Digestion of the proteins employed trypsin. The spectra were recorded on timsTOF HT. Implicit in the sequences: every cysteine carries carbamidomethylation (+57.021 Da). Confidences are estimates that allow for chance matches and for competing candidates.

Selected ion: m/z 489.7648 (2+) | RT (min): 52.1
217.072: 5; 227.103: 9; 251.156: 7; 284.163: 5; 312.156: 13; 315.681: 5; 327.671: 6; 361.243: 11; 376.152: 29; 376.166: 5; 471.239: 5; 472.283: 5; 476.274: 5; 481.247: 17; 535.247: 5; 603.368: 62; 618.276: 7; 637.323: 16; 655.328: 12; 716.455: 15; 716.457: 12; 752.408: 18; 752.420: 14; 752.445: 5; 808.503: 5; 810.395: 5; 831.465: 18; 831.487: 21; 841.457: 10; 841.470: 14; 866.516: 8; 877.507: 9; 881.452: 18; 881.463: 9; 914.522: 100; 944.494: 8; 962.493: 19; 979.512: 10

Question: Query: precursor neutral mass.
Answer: In daltons, 977.515, from (m/z − 1.00728) × 2.

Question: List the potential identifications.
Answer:
  M[Oxidation]DIIETIK	fairly confident

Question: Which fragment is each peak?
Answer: 312.156 b3-CH4SO; 361.243 y3; 376.152 b3; 471.239 internal-DIIE; 481.247 p-NH3(2+); 603.368 y5; 618.276 b5; 655.328 b6-CH4SO; 716.455 y6; 831.487 y7